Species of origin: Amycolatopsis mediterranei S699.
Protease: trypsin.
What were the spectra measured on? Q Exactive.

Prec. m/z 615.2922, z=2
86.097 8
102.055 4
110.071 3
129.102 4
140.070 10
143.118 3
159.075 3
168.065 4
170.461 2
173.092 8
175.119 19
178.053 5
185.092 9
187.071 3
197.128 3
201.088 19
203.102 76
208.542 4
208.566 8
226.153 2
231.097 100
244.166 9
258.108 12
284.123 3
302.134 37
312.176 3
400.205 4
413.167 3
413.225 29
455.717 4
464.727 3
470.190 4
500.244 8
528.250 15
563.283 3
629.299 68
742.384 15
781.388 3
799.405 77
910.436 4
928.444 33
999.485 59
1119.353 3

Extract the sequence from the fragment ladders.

The precursor ion at m/z 615.2922 carries charge 2+, so its neutral mass is 1228.570 Da.

y series, C-terminal residue first, counted from water plus a proton (19.018):
y1 175.119: +156.101 = R
y2 312.176: +137.057 = H
y3 413.225: +101.049 = T
y4 528.250: +115.025 = D
y5 629.299: +101.049 = T
y6 742.384: +113.085 = L/I
y7 799.405: +57.021 = G
y8 928.444: +129.039 = E
y9 999.485: +71.041 = A
What is left from the last y ion to MH+: 230.09 = a gap consistent with E + T, or M + V

Series: b; read from: N-terminus; start: a proton (1.007):
b2 231.097: +230.090 = a gap consistent with E + T, or M + V
b3 302.134: +71.037 = A

Partial sequence: <230.090>AEGLTDTHR. Leu and Ile weigh the same, so both are written L.

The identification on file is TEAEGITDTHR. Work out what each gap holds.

The gap of 230.090 is TE, calculated 230.090.
The whole peptide comes to 1228.568 Da, against 1228.570 measured.

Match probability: 99%
Peak identities: b2+ at 231.097, y7+ at 799.405, a2+ at 203.102, y5+ at 629.299, y9+ at 999.485, b3+ at 302.134, y8+ at 928.444, y3+ at 413.225, int EA at 201.088, y1+ at 175.119, y4+ at 528.250, y6+ at 742.384, int AEG at 258.108, int EA-CO at 173.092, y9++ at 500.244, immonium L/I at 86.097, y8-H2O+ at 910.436, y7++ at 400.205, b5-H2O+ at 470.190, immonium E at 102.055, y8-H2O++ at 455.717, y2+ at 312.176, int EG at 187.071, immonium H at 110.071, b4-H2O+ at 413.167, b3-H2O+ at 284.123, int EG-CO at 159.075, y8++ at 464.727, y7-H2O+ at 781.388